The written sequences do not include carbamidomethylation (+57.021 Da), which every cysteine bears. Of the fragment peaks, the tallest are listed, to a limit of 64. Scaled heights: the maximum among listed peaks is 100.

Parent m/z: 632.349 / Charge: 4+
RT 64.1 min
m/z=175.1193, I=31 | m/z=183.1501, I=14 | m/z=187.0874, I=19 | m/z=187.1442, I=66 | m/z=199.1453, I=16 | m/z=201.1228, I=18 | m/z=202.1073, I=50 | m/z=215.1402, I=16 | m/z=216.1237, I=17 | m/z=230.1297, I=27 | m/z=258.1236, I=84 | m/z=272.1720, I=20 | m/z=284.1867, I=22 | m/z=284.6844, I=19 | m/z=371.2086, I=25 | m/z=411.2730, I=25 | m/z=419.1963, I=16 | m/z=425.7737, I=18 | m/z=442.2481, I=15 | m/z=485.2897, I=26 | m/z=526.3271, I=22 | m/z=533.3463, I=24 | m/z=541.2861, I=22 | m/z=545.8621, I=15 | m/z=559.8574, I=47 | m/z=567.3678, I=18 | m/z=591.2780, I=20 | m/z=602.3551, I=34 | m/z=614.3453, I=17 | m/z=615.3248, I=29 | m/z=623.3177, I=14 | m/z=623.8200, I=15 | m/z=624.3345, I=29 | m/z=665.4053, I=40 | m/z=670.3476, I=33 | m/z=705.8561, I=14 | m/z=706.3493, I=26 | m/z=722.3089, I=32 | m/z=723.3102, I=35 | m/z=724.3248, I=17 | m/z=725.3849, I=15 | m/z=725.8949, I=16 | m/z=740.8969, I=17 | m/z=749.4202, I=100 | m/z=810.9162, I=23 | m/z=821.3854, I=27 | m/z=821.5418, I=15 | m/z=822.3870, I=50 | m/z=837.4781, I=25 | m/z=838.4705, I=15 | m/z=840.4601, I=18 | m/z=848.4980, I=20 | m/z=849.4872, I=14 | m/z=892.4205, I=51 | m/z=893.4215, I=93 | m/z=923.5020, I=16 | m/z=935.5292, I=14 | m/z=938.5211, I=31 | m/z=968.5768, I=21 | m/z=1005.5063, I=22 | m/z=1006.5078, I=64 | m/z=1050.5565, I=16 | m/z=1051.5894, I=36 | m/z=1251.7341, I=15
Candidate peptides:
- RILNKPVPSLPNM(+15.99)DSVFAEAIAK (fairly confident, 90%)
Molecular formula: C113H188N30O33S
Backbone bonds with an ion: 8 of 22
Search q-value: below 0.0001
Protein match: Peroxisomal bifunctional enzyme (Ehhadh, Q9DBM2)
Taxon: Mus musculus
Neutral mass: 2525.367 Da
Stretches of unproven order: R1-V7, P8-L10, P11-N12, A18-K23
Peak labels:
mz,ion
201.1228,y2-NH3
411.2730,b7++
559.8574,b10++
602.3551,y6
665.4053,b12++
749.4202,y7
821.5418,b7
848.4980,y8
935.5292,y9
1050.5565,y10
Probably co-isolated: AWIAVMSEAER, charge 2, m/z 631.81; its peaks: y1 175.1193, b2 258.1236, b3 371.2086, b4 442.2481, y5 591.2780, y7 821.3854, y8 892.4205, y9 1005.5063

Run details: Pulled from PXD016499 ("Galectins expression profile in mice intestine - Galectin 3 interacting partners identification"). In terms of species, the sample is from Mus musculus. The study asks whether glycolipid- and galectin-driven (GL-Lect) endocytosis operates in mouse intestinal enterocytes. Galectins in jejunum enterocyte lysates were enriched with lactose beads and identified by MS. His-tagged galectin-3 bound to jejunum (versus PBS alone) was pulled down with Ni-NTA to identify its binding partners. Sample conditions: strain: C57BL/6; material: jejunum enterocytes. The protease here was trypsin. Ions fragmented via HCD.